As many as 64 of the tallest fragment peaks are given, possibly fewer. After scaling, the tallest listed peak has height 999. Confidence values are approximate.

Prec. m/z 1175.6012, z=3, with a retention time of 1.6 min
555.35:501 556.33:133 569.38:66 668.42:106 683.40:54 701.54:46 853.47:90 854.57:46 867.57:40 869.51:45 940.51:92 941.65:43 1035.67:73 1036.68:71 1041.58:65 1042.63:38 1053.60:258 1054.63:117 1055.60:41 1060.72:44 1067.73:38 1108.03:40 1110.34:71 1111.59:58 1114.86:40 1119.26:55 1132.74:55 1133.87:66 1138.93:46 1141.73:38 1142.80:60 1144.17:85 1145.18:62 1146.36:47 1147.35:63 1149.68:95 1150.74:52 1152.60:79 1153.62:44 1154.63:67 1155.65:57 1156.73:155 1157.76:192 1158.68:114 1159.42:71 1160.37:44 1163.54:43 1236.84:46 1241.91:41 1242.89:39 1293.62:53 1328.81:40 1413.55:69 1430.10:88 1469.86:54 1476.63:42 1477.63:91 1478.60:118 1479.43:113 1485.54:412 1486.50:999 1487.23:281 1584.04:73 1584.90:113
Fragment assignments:
555.35  y5
668.42  y6
1236.84  y24++
1328.81  y26++
869.51  b9
940.51  b10
1053.60  b11
1485.54  b30++
1584.04  b32++
683.40  b7-H2O
1035.67  b11-H2O
556.33  y5 M+1
1054.63  b11 M+1
Possible identities:
1) TIATENAPAAIGPYVQGVDLGSMIITSGQ[+0.9840]IPVDPK: moderate, 70%
2) TIATENAPAAIGPYVQ[+0.9840]GVDLGSMIITSGQIPVDPK: very low, 5%
3) other: very low, 25%
Measured neutral mass: 3523.782 Da

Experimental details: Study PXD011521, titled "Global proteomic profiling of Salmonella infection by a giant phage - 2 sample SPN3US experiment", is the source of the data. Proteolysis was carried out with trypsin. Instrument used: LTQ Orbitrap Velos. Fragment tolerance: 0.5 m/z.